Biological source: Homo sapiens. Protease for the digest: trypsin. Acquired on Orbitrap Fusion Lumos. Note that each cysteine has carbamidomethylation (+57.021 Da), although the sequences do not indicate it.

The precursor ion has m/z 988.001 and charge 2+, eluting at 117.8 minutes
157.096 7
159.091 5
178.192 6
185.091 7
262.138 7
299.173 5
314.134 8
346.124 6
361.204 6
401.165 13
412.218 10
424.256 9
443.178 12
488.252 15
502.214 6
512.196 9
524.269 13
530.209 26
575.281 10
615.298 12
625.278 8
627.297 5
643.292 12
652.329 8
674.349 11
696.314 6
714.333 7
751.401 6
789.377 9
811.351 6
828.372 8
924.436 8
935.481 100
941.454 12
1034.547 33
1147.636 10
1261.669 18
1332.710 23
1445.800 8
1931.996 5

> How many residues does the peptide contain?
The peptide is 18 residues long.

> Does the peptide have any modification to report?
No modification to report.

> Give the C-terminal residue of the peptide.
Lysine, K.

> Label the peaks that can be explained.
935.481  y8
1034.547  y9
530.209  b5
1332.710  y12
1261.669  y11
401.165  b4
524.269  y4
615.298  a6
941.454  b9
643.292  b6
443.178  internal PTDE
674.349  internal PSVQYV
575.281  internal PSVQY
1147.636  y10
412.218  internal PSVQ
424.256  internal NLVP
512.196  b5-H2O
828.372  b8
625.278  b6-H2O
652.329  y5
1445.800  y13
924.436  b9-NH3
314.134  internal PTD
185.091  b2
714.333  b7
157.096  a2
262.138  y2
811.351  b8-NH3
751.401  y6
361.204  y3
696.314  b7-H2O
346.124  internal TDE
502.214  a5
627.297  internal PTDEIA
299.173  internal IAN

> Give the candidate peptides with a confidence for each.
1. SPTDEIANLVPSVQYVDK, probability 0.99

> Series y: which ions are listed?
y2, y3, y4, y5, y6, y8, y9, y10, y11, y12 and y13.

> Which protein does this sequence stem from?
Adenylate cyclase type 9 (ADCY9, O60503), residues 1273 to 1290.

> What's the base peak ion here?
For m/z 935.481, the assignment is y8: the last 8 residues (PSVQYVDK), charge 1+.